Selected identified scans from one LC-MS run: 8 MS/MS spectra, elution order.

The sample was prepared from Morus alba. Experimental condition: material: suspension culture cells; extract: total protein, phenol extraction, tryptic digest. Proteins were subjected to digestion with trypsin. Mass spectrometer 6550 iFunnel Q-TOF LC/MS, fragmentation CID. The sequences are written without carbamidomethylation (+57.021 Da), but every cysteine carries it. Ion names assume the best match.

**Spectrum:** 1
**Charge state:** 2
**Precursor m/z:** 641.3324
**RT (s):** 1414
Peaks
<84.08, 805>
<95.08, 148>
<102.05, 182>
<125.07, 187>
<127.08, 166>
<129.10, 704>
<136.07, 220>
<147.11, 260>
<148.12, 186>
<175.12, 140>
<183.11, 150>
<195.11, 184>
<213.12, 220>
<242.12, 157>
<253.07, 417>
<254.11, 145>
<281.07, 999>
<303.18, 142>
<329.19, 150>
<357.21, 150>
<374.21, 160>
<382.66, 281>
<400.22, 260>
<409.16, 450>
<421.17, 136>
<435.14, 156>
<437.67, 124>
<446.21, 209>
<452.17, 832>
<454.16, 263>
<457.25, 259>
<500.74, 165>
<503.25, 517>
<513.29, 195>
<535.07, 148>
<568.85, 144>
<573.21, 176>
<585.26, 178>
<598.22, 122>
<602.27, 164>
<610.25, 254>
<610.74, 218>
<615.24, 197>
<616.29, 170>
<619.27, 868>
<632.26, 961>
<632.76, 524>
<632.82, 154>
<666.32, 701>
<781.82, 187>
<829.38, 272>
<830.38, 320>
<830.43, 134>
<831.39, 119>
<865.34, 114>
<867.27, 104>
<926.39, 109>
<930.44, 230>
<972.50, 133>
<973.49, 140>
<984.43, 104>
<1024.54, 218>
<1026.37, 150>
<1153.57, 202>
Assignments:
m/z 1024.54: y10
m/z 1153.57: y11
m/z 400.22: b4
m/z 616.29: b6
m/z 830.43: b8
m/z 972.50: b10
m/z 129.10: y1-18
m/z 632.82: precursor-17^2+
Best candidate: KEAAESTLAAYK
How sure: 90%
Chemical formula: C56H92N14O20 | Calculated mass: 1280.6612 Da | Matched intensity: 11% | Bond coverage: 6 of 11 | Precursor neutral mass: 1280.650 Da

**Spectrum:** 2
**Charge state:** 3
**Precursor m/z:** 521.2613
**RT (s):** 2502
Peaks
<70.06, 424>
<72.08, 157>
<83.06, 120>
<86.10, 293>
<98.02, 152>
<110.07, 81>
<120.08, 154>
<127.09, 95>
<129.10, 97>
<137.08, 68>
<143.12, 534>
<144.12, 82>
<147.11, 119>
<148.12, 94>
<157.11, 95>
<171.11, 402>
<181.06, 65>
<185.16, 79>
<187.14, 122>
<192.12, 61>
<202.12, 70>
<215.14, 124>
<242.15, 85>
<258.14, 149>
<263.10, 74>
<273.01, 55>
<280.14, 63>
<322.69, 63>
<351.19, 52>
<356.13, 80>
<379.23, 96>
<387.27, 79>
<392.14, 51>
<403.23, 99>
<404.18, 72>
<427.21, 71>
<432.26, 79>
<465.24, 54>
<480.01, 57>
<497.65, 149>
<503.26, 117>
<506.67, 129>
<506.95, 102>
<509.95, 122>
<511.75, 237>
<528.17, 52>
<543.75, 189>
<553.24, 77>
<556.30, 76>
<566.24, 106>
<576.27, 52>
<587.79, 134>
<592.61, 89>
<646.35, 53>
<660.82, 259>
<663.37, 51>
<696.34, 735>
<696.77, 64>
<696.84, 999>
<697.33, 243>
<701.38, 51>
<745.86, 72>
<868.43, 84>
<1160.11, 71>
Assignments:
m/z 701.38: y6
m/z 351.19: y6^2+
m/z 660.82: y11^2+
m/z 696.34: y12^2+
m/z 745.86: y13^2+
m/z 171.11: b2
m/z 242.15: b3
m/z 129.10: y1-18
m/z 258.14: y2-18
m/z 143.12: a2
m/z 392.14: internal-FDE
m/z 70.06: imm(P)
m/z 72.08: imm(V)
m/z 86.10: imm(L/I)
m/z 120.08: imm(F)
m/z 696.84: y12^2+ isotope
Best candidate: AVAFDEIDKAPEEK
How sure: 90%
Chemical formula: C69H108N16O25 | Calculated mass: 1560.7672 Da | Matched intensity: 50% | Bond coverage: 4 of 13 | Precursor neutral mass: 1560.762 Da

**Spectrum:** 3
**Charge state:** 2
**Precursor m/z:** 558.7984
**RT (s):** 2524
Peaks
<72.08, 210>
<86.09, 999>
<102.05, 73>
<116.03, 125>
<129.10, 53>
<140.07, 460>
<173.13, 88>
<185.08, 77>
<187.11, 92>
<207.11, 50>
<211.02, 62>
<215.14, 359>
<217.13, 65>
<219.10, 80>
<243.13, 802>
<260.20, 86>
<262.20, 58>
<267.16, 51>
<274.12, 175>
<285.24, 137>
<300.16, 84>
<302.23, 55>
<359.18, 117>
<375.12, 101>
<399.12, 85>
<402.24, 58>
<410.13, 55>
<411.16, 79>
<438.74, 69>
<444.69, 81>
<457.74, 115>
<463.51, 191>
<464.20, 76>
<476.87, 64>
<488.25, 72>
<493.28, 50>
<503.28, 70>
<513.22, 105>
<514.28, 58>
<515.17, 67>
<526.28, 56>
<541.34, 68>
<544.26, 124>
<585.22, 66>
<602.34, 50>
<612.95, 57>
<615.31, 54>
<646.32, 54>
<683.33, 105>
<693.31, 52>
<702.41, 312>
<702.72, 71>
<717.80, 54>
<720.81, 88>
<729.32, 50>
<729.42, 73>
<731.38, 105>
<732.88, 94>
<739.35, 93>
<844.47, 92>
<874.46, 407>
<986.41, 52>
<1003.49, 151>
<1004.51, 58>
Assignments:
m/z 702.41: y6
m/z 874.46: y8
m/z 1003.49: y9
m/z 243.13: b2
m/z 300.16: b3
m/z 215.14: a2
m/z 187.11: internal-SV
m/z 72.08: imm(V)
m/z 86.09: imm(L/I)
m/z 102.05: imm(E)
Best candidate: IEGDDSVLLR
How sure: 90%
Chemical formula: C47H81N13O18 | Calculated mass: 1115.5823 Da | Matched intensity: 43% | Bond coverage: 4 of 9 | Precursor neutral mass: 1115.582 Da

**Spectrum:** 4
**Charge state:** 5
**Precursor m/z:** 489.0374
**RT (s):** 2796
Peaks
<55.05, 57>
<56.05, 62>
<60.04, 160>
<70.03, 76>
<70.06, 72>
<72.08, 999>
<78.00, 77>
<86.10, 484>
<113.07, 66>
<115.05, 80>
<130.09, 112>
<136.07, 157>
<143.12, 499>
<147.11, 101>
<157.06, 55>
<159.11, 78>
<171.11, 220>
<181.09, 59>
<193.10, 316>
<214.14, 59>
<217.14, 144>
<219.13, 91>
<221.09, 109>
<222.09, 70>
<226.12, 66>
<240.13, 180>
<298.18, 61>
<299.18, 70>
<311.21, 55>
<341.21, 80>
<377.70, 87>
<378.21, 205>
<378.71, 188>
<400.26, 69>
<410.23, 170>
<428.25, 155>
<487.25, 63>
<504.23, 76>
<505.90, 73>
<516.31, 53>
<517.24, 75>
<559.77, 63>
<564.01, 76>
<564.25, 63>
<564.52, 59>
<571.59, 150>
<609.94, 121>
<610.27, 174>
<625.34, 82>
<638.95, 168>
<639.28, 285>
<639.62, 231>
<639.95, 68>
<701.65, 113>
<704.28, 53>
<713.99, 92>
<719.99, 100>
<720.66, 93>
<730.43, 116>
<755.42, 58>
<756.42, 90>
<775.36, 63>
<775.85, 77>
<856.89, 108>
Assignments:
m/z 147.11: y1
m/z 487.25: y8^2+
m/z 775.36: y13^2+
m/z 517.24: y13^3+
m/z 856.89: y14^2+
m/z 571.59: y14^3+
m/z 609.94: y15^3+
m/z 638.95: y16^3+
m/z 719.99: y19^3+
m/z 171.11: b2
m/z 341.21: b4
m/z 428.25: b5
m/z 130.09: y1-17
m/z 410.23: b5-18
m/z 143.12: a2
m/z 400.26: a5
m/z 60.04: imm(S)
m/z 72.08: imm(V)
m/z 86.10: imm(L/I)
m/z 136.07: imm(Y)
m/z 610.27: y15^3+ isotope
m/z 639.28: y16^3+ isotope
m/z 775.85: y13^2+ isotope
Best candidate: AVLGSVSDYCAHHAHCSVMIVK
How sure: 90%
Chemical formula: C104H165N31O31S3 | Calculated mass: 2440.1450 Da | Matched intensity: 54% | Bond coverage: 10 of 21 | Precursor neutral mass: 2440.151 Da

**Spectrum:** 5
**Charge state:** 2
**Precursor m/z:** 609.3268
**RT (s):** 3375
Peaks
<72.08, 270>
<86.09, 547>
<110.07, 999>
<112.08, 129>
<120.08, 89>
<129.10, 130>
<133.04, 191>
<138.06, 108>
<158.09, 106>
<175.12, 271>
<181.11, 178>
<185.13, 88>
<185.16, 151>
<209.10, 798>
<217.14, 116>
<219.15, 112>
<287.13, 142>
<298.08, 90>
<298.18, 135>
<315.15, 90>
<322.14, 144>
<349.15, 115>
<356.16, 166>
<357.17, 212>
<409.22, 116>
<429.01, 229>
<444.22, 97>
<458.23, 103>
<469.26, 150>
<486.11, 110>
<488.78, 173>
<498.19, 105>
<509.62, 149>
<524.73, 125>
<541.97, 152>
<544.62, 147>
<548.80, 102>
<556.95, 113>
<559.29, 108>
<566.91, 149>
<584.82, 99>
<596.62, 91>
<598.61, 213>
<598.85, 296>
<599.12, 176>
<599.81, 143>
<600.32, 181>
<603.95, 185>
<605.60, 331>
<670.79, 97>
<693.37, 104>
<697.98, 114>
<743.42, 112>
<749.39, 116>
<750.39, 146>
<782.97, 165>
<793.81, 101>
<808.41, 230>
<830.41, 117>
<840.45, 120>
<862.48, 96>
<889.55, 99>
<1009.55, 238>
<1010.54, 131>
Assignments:
m/z 749.39: y7
m/z 862.48: y8
m/z 1009.55: y9
m/z 209.10: b2
m/z 469.26: b4
m/z 287.13: y2-17
m/z 181.11: a2
m/z 600.32: precursor-18^2+
m/z 110.07: imm(H)
m/z 120.08: imm(F)
Best candidate: HAFIGLGFAER
How sure: 90%
Chemical formula: C57H84N16O14 | Calculated mass: 1216.6353 Da | Matched intensity: 27% | Bond coverage: 3 of 10 | Precursor neutral mass: 1216.639 Da

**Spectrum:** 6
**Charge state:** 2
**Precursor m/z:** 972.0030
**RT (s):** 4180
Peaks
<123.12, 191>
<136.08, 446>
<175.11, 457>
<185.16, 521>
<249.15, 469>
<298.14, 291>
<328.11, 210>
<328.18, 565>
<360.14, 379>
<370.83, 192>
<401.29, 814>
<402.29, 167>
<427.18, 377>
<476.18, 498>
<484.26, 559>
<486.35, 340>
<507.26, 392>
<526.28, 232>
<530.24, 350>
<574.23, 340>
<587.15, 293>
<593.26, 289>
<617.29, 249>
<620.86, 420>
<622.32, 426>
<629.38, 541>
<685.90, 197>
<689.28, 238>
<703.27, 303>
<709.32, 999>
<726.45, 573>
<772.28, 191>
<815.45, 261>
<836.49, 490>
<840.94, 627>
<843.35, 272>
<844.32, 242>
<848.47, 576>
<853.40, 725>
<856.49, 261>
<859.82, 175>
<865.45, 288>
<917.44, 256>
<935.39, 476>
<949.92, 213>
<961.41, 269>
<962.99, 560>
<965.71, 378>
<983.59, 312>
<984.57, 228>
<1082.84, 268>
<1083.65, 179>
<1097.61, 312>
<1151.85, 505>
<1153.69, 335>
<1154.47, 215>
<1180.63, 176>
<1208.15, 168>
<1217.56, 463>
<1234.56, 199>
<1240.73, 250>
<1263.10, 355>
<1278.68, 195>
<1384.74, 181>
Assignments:
m/z 401.29: y3
m/z 726.45: y6
m/z 983.59: y8
m/z 1153.69: y10
m/z 1240.73: y11
m/z 620.86: y11^2+
m/z 574.23: b5
m/z 703.27: b6
m/z 1217.56: b11
m/z 298.14: b3-18
m/z 427.18: b4-18
m/z 962.99: precursor-18^2+
m/z 360.14: internal-TEE
Best candidate: [Acetyl]-ATTEEESAVKEPLDLIR
How sure: 90%
Chemical formula: C83H139N21O32 | Calculated mass: 1941.9895 Da | Matched intensity: 24% | Bond coverage: 6 of 16 | Precursor neutral mass: 1941.991 Da

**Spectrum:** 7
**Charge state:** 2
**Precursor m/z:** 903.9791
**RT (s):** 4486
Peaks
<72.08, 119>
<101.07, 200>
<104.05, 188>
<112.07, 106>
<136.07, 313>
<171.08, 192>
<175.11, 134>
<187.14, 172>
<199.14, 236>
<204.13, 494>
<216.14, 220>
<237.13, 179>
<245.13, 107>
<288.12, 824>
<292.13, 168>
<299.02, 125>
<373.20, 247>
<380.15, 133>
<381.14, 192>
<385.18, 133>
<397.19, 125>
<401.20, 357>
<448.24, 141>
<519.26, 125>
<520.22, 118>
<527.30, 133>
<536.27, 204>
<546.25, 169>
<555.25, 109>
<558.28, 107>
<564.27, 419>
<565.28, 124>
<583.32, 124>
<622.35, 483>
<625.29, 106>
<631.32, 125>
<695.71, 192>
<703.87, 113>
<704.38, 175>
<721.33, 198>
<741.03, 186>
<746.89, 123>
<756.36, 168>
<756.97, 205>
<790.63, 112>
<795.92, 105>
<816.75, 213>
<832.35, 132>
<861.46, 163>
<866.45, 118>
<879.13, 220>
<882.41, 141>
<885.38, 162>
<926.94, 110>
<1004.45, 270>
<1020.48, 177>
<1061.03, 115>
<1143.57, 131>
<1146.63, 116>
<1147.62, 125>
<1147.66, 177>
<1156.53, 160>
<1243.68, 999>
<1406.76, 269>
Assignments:
m/z 204.13: y2
m/z 861.46: y8
m/z 1146.63: y11
m/z 1243.68: y12
m/z 622.35: y12^2+
m/z 1406.76: y13
m/z 703.87: y13^2+
m/z 795.92: y15^2+
m/z 288.12: b3
m/z 401.20: b4
m/z 564.27: b5
m/z 546.25: b5-18
m/z 373.20: a4
Best candidate: TDAIYPATLETISNIGK
How sure: 90%
Chemical formula: C80H131N19O28 | Calculated mass: 1805.9411 Da | Matched intensity: 37% | Bond coverage: 7 of 16 | Precursor neutral mass: 1805.944 Da

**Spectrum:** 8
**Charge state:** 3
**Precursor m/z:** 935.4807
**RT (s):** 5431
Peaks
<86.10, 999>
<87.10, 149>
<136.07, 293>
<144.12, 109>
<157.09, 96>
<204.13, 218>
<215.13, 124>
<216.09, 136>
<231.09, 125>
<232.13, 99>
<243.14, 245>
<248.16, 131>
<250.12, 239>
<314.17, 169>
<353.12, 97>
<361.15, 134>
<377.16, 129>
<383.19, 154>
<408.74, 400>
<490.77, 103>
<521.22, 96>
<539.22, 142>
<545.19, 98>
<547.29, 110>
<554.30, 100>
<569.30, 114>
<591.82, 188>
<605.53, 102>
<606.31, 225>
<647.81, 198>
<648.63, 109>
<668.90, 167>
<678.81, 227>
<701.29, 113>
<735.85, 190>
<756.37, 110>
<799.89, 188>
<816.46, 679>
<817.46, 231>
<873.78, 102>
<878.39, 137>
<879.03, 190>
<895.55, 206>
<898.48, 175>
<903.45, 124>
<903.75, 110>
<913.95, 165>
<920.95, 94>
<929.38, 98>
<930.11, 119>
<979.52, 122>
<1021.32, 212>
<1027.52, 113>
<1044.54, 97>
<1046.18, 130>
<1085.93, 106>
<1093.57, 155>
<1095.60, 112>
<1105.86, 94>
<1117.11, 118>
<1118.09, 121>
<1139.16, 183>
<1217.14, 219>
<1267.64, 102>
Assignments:
m/z 248.16: y2
m/z 606.31: y6
m/z 816.46: y8
m/z 408.74: y8^2+
m/z 979.52: y9
m/z 1093.57: y10
m/z 547.29: y10^2+
m/z 1117.11: y20^2+
m/z 1217.14: y22^2+
m/z 701.29: b6
m/z 799.89: b14^2+
m/z 231.09: a2
m/z 314.17: internal-LEA
m/z 569.30: internal-PIGPFG
m/z 86.10: imm(L/I)
Best candidate: EELEAELEGKDLLEINYPIGPFGTK
How sure: 90%
Chemical formula: C127H198N28O43 | Calculated mass: 2803.4168 Da | Matched intensity: 35% | Bond coverage: 9 of 24 | Precursor neutral mass: 2803.420 Da